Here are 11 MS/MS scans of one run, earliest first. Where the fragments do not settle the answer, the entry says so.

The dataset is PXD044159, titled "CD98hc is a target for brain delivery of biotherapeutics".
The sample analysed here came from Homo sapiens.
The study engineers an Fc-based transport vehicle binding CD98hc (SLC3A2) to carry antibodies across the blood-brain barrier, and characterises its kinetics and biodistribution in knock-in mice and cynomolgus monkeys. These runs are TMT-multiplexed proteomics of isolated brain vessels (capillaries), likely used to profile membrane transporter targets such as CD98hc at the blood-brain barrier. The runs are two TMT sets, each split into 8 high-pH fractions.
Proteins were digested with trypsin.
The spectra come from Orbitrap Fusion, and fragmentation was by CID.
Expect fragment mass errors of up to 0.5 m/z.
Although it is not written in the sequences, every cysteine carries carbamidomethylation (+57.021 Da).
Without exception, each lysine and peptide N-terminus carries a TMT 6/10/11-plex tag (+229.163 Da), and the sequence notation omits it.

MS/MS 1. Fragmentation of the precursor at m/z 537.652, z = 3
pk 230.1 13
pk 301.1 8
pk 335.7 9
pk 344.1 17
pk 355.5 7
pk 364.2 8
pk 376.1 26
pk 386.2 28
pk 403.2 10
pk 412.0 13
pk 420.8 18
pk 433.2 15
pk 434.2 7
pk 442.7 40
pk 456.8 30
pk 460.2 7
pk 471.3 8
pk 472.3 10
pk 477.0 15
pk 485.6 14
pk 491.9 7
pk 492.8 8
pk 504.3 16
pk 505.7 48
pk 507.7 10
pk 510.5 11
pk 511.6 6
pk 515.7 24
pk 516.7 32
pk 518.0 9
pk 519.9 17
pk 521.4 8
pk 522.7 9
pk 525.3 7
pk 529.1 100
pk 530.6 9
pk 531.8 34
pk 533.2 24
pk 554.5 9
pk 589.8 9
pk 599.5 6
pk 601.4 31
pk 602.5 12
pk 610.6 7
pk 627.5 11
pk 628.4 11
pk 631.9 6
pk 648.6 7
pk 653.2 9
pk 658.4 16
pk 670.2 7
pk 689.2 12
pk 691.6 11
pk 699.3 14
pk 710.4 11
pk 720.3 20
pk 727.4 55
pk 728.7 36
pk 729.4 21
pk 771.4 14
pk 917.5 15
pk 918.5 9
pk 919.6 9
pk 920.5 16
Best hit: unknown

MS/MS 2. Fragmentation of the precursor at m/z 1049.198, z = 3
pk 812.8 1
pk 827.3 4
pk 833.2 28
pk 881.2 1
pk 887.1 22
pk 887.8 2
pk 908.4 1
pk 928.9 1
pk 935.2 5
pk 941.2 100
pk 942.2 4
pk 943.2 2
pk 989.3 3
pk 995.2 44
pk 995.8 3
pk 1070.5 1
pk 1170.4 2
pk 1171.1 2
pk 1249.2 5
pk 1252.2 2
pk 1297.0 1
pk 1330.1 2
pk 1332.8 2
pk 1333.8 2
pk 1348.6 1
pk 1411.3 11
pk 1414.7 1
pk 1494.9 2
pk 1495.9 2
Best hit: unknown

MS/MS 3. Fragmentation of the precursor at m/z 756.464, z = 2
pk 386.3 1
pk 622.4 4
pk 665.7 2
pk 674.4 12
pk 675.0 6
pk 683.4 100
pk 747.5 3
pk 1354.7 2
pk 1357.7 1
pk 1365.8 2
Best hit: unidentified

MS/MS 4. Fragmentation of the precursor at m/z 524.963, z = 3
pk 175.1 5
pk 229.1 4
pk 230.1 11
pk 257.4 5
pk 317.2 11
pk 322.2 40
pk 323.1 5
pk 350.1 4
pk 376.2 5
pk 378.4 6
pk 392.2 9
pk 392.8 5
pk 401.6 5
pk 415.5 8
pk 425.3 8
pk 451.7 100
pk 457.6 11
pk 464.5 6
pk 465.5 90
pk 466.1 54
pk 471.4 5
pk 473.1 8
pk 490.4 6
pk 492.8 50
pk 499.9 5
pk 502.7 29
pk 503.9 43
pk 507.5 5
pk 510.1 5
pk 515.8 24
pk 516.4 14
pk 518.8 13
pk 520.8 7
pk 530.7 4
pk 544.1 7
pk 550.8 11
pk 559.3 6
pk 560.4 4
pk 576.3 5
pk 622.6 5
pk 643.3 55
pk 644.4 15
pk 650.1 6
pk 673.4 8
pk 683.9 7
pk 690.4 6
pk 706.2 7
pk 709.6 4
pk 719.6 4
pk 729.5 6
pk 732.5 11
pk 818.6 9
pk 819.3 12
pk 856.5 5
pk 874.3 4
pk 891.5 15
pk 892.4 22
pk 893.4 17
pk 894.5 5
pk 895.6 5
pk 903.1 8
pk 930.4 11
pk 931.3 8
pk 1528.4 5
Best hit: no peptide assigned

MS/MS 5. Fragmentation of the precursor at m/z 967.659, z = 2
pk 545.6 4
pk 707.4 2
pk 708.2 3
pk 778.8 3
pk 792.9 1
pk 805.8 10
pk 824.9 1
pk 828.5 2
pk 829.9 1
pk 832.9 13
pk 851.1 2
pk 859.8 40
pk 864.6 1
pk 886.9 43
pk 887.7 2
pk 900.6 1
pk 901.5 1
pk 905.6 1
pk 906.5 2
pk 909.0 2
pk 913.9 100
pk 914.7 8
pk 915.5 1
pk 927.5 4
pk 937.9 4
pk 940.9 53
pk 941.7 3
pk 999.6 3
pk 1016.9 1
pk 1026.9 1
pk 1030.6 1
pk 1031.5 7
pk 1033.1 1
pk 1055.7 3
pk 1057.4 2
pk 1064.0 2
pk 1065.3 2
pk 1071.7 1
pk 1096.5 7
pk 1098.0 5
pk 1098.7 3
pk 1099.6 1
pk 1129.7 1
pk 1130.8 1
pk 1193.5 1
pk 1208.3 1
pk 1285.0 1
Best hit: unknown

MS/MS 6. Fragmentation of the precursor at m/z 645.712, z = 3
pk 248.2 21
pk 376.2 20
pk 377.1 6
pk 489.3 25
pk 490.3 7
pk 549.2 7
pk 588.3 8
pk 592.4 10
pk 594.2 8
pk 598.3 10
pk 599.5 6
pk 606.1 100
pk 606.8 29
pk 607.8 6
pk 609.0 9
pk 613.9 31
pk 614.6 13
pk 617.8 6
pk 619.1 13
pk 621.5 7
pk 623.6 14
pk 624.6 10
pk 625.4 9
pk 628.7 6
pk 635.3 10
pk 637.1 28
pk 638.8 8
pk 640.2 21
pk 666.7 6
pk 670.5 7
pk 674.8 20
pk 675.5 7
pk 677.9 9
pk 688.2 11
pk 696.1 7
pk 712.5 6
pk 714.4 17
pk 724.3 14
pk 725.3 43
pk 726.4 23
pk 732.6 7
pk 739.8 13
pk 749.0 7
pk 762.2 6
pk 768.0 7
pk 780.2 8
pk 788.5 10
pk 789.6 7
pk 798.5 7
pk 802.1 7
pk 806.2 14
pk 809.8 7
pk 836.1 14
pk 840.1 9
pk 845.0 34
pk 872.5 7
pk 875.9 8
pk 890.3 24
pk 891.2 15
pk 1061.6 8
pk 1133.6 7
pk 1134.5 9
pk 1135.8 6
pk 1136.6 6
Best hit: no confident match

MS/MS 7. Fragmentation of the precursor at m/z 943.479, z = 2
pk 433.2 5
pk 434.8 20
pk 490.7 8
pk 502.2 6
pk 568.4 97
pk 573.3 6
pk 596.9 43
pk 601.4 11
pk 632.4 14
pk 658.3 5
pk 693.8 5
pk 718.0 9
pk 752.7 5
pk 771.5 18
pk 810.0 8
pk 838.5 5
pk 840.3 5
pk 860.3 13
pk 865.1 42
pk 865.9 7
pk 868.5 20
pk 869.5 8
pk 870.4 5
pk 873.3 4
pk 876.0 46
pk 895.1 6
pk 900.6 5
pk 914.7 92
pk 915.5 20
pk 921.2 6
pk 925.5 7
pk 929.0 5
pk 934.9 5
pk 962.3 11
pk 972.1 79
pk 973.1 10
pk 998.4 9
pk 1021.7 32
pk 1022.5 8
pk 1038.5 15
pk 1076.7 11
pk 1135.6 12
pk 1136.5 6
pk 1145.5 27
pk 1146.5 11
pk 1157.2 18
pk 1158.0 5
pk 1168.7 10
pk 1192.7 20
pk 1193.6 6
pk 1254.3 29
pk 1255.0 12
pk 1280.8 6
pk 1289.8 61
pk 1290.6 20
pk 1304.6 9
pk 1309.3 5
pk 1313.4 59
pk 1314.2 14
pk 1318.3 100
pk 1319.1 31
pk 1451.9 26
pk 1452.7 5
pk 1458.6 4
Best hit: none found

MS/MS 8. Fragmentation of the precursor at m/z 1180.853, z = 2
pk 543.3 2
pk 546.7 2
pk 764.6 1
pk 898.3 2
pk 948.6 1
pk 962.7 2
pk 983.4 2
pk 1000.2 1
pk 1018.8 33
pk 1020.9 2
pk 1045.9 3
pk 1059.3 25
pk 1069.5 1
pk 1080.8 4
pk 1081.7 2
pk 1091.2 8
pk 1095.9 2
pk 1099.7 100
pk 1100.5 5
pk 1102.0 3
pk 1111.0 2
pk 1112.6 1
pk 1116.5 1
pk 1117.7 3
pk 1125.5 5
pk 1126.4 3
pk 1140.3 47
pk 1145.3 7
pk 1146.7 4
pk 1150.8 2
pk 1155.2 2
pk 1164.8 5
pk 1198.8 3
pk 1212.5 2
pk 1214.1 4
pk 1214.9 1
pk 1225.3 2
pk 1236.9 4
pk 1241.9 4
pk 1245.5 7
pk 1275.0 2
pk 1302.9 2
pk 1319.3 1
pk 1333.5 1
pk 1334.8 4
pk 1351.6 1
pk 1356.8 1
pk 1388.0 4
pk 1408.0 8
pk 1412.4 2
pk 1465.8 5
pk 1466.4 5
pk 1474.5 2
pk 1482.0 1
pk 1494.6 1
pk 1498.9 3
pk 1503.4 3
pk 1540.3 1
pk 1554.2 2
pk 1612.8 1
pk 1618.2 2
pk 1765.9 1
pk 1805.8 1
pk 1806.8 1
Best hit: no peptide assigned

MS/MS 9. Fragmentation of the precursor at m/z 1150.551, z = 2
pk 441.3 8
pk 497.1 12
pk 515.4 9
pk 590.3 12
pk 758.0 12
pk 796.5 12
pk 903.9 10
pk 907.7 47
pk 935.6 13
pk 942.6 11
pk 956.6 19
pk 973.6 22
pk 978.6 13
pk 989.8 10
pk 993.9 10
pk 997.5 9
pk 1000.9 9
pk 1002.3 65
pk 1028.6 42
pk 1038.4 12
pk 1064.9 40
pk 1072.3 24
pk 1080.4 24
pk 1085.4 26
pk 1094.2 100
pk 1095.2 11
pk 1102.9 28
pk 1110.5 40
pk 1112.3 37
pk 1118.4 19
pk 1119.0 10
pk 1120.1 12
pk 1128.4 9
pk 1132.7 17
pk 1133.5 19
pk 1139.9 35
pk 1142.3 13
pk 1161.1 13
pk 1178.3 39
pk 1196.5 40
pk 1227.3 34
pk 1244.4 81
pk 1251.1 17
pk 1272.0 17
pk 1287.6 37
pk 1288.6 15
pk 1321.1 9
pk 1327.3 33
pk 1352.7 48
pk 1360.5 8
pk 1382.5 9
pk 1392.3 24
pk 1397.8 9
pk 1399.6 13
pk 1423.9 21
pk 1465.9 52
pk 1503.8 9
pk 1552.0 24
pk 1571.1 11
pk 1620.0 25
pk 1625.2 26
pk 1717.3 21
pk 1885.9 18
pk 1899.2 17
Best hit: unassigned

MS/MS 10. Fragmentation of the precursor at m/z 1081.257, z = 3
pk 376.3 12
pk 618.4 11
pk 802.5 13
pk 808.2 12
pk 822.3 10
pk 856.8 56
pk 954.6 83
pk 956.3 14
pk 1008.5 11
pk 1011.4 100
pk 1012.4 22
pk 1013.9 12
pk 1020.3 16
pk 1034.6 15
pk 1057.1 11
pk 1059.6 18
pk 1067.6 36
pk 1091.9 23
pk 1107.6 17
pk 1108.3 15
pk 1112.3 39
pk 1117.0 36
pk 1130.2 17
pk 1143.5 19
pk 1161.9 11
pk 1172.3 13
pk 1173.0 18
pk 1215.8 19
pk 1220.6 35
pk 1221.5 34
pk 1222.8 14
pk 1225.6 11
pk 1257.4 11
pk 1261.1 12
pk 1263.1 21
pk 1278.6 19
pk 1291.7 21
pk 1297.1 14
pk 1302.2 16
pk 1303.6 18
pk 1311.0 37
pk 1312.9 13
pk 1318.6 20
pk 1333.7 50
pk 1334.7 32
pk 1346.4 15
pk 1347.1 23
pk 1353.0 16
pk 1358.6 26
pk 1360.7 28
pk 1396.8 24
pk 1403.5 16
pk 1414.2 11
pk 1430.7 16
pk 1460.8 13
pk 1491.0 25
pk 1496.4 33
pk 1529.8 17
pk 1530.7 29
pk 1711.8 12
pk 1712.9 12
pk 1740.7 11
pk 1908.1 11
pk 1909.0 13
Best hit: unidentified

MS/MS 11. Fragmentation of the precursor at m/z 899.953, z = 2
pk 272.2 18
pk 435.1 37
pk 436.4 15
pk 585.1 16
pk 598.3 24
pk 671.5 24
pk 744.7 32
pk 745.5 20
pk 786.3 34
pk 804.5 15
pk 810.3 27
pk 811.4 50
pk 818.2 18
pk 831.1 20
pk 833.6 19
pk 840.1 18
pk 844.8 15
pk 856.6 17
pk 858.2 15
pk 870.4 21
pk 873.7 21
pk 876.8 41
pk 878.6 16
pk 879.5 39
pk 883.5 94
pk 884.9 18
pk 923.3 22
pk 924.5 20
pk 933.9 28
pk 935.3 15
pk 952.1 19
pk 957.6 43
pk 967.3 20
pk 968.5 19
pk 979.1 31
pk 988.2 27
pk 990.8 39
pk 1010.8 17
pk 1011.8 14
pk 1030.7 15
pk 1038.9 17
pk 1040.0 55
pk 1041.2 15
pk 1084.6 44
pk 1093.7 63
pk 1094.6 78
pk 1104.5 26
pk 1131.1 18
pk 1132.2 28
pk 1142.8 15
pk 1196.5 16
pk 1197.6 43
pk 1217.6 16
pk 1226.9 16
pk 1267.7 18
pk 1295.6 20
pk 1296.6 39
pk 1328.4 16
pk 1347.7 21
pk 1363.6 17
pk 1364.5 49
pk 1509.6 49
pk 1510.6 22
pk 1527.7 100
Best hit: no reliable match